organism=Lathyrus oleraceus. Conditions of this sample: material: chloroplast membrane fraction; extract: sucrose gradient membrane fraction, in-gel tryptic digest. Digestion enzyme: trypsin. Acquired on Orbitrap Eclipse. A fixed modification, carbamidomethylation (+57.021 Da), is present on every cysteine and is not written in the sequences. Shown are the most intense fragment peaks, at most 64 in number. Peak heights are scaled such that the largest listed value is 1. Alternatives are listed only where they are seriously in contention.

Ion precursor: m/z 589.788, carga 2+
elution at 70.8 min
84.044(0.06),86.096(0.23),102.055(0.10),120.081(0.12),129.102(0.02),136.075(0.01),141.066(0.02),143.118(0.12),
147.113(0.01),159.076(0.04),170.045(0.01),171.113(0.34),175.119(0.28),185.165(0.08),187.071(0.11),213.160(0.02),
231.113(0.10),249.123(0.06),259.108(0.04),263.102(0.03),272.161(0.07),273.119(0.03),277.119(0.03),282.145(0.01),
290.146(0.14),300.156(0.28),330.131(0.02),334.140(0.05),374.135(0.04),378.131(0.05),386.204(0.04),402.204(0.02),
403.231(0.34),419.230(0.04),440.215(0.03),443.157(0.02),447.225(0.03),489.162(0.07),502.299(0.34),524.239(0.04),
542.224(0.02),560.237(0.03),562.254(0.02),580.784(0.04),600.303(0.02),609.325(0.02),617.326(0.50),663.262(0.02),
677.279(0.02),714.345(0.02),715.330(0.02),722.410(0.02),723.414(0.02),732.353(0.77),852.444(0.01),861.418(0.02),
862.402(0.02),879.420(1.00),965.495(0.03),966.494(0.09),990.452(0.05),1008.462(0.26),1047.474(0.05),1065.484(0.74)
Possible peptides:
1. LGEFDDVLDR, very strong, 99%
PTMs: none; Elemental formula: C51H79N13O19; Calculated mass: 1177.5615 Da; Bond coverage: 9 of 9; From protein: Canalicular multispecific organic anion transporter 1 (KIW84_013641, A0A9D5GY39); Protein positions: 423-432
Ion assignments: 879.42 = y7 | 732.35 = y6 | 1065.48 = y9 | 617.33 = y5 | 502.30 = y4 | 171.11 = b2 | 403.23 = y3 | 175.12 = y1 | 300.16 = b3 | 1008.46 = y8 | 86.10 = Imm-L/I | 290.15 = y2 | 143.12 = a2 | 120.08 = Imm-F | 187.07 = internal GE | 102.06 = Imm-E | 185.17 = internal VL-CO | 272.16 = a3 | 249.12 = internal EF-CO | 84.04 = Imm-E-H2O | 1047.47 = y9-H2O | 334.14 = internal GEF | 990.45 = y8-H2O | 378.13 = internal FDD | 419.23 = a4 | 259.11 = internal EF-H2O | 580.78 = prec-H2O²⁺ | 386.20 = y3-NH3 | 159.08 = internal GE-CO | 524.24 = y9-H2O²⁺ | 440.22 = y7²⁺ | 277.12 = internal EF | 447.23 = b4 | 273.12 = y2-NH3 | 263.10 = internal FD | 562.25 = b5 | 330.13 = internal DDV | 714.35 = y6-H2O | 862.40 = y7-NH3 | 600.30 = y5-NH3 | 213.16 = internal VL | 715.33 = y6-NH3 | 677.28 = b6 | 861.42 = y7-H2O | 282.15 = b3-H2O